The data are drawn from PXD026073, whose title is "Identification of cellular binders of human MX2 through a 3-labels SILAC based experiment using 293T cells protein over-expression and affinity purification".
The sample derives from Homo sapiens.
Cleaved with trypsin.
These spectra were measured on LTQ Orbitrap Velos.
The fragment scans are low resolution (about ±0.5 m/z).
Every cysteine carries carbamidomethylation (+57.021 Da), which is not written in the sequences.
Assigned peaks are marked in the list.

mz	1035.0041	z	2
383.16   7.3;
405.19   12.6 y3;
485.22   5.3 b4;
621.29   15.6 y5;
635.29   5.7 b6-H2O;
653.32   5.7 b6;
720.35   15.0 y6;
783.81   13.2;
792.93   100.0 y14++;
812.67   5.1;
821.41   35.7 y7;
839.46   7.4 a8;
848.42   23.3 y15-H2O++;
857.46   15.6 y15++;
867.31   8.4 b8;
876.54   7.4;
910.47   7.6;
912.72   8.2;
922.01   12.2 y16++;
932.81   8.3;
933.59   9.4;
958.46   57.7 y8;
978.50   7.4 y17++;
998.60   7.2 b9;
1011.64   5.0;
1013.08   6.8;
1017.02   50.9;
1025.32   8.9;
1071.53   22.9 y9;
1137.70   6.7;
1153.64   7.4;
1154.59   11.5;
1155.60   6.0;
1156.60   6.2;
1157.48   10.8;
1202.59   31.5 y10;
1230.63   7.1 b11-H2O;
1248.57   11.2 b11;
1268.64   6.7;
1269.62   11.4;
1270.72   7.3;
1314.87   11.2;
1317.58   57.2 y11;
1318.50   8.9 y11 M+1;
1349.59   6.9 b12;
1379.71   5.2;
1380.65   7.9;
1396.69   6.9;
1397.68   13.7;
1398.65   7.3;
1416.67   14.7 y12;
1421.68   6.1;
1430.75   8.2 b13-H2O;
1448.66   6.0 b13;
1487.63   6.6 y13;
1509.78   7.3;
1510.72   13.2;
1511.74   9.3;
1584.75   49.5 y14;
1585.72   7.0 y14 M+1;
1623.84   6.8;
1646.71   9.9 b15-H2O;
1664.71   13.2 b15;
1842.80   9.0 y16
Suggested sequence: (+42.01)-ALEEPAVDMLHTVTDMVR
Conf.: 85%
Other candidates: none of these - 15%
PTMs: acetylation on the N-terminus; Formula: C88H145N23O30S2; Theoretical neutral mass: 2067.9969 Da; Mass error: -1.6 ppm; Share of listed intensity explained: 66%; Protein match: Interferon-induced GTP-binding protein Mx1 (MX1, P20591); Taxon: Homo sapiens; Observed mass: 2067.994 Da